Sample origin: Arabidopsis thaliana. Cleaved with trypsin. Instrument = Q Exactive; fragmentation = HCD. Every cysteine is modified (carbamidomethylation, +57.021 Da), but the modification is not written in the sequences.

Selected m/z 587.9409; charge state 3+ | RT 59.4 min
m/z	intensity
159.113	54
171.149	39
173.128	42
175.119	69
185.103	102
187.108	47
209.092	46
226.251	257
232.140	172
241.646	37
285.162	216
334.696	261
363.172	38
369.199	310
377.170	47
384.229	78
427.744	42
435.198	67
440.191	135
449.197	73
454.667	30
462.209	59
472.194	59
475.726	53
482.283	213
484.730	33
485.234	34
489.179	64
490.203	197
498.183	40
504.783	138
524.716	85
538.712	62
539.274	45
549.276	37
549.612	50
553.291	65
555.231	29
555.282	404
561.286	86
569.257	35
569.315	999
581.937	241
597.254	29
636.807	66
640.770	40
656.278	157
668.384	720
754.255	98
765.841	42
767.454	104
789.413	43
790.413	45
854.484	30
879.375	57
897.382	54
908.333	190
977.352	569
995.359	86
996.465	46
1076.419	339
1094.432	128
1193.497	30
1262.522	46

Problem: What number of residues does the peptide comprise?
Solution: Residues: 17.

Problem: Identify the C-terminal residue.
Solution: Arginine (R).

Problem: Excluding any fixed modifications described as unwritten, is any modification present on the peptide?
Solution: Yes. Present: cyclisation to pyroglutamate on the N-terminus and phosphorylation on S7.

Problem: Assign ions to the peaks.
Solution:
y(1) +R	175.12
y(2) +G	232.14
y(3) +H	369.20
y(3)++	185.10
y(4) +L	482.28
y(4)++	241.65
y(5) +S	569.32
y(5)++	285.16
y(6) +V	668.38
y(6)++	334.70
y(7) +V	767.45
y(7)++	384.23
y(8) +S	854.48
y(8)++	427.74
y(10)++ +PG	504.78
y(12)++ +PS(ph)	636.81
b(2) +(pyro)-QP	209.09
b(5) +GSH	490.20
b(7) +PS(ph)	754.26
b(9) +PG	908.33
b(9)++	454.67
b(10) +S	995.36
b(10)++	498.18
b(11) +V	1094.43
b(12) +V	1193.50
b(12)++	597.25
b(13)++ +S	640.77
b(15)++ +LH	765.84
b(5)-H2O	472.19
b(7)-H3PO4	656.28
b(8)-H3PO4++	377.17
b(10)-H3PO4	897.38
b(10)-H2O	977.35
b(10)-H3PO4++	449.20
b(10)-H2O++	489.18
b(11)-H2O	1076.42
b(11)-H2O++	538.71
b(13)-H2O	1262.52
a(5)	462.21
parent-H3PO4+++	555.28
parent-H2O+++	581.94
internal SV-CO	159.11
internal SV	187.11

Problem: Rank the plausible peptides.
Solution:
  (pyro)-QPGSHPS(ph)PGSVVSLHGR (99%)

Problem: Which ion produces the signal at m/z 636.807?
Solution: You are looking at y(12)++ at m/z 636.807, which corresponds to the last 12 residues (PSPGSVVSLHGR), charge 2+.